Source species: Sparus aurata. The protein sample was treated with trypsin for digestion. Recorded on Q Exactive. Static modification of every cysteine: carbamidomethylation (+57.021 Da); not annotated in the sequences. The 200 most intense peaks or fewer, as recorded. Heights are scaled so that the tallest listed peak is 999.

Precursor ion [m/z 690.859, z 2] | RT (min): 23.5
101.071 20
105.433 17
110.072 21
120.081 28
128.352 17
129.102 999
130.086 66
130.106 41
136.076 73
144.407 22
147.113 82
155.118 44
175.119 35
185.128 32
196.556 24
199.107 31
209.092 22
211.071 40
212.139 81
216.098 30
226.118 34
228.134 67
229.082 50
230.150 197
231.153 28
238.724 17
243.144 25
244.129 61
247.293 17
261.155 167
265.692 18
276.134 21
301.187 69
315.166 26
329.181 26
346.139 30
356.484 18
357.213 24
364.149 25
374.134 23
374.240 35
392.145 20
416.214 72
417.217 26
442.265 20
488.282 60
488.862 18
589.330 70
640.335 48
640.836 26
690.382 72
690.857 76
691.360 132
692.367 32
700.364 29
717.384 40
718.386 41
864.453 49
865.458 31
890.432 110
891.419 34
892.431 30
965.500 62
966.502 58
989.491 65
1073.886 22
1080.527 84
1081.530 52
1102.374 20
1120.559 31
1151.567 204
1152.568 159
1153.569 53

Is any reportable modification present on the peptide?
No reportable modification.

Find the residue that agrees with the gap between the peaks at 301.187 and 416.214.
gap=115.027; residue=aspartate (D); residue mass=115.027

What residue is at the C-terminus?
It is lysine (K).

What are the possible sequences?
- TKADTFQTNINK, 99%

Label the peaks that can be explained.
{"101.07": "imm. Q", "120.08": "imm. F", "129.10": "y1-H2O", "130.09": "y1-NH3", "130.11": "y1-H2O iso1", "147.11": "y1", "212.14": "b2-H2O", "216.10": "internal TN", "228.13": "internal NI", "230.15": "b2", "231.15": "b2 iso1", "243.14": "y2-H2O", "244.13": "y2-NH3", "261.16": "y2", "276.13": "internal FQ", "301.19": "b3", "315.17": "internal KAD", "329.18": "internal TNI", "346.14": "internal DTF-H2O", "357.21": "y3-NH3", "364.15": "internal DTF", "374.24": "y3", "416.21": "b4", "417.22": "b4 iso1", "488.28": "y4", "589.33": "y5", "640.34": "y11++", "640.84": "y11++ iso1", "690.86": "prec++", "700.36": "y6-NH3", "717.38": "y6", "864.45": "y7", "865.46": "y7 iso1", "965.50": "y8", "966.50": "y8 iso1", "1080.53": "y9", "1081.53": "y9 iso1", "1120.56": "b10", "1151.57": "y10", "1152.57": "y10 iso1", "1153.57": "y10 iso2"}

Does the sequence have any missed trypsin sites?
The peptide has 1, after K2.